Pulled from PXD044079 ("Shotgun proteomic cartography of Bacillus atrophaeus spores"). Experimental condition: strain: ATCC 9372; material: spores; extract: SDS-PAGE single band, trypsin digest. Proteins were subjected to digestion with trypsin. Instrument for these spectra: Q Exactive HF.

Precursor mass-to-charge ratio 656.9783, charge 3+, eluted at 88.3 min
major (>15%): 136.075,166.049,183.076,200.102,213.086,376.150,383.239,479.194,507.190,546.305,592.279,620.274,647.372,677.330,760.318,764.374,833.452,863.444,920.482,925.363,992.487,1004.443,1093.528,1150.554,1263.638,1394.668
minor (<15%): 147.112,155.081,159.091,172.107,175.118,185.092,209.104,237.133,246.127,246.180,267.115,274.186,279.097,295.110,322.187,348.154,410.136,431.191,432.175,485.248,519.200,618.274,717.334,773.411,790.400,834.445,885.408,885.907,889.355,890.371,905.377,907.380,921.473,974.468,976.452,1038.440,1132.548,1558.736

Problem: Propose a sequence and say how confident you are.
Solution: AQPDYMLGTEVSMYHVK
ID confidence: confident

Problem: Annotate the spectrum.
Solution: y1 (147.112) | y2 (246.180) | y3 (383.239) | y4 (546.305) | y6 (764.374) | y7 (863.444) | y8 (992.487) | y9 (1093.528) | y10 (1150.554) | y11 (1263.638) | y12 (1394.668) | y15^2+ (885.408) | b2 (200.102) | y8-H2O (974.468) | y10-H2O (1132.548) | b2-NH3 (183.076) | a2 (172.107) | internal PD-CO (185.092) | internal PD (213.086) | internal HV (237.133) | internal YM-CO (267.115) | internal DY (279.097) | internal YM (295.110) | internal PDY (376.150) | internal DYM (410.136) | internal PDYM (507.190) | internal SMYH (519.200) | internal PDYML (620.274) | imm(Y) (136.075) | y15^2+ iso1 (885.907)
Likely co-fragmented peptide: SGNAHEVDDIVWTTAGGIK (3+), giving y7 (647.372) | y8 (833.452) | b9 (925.363) | b10 (1038.440)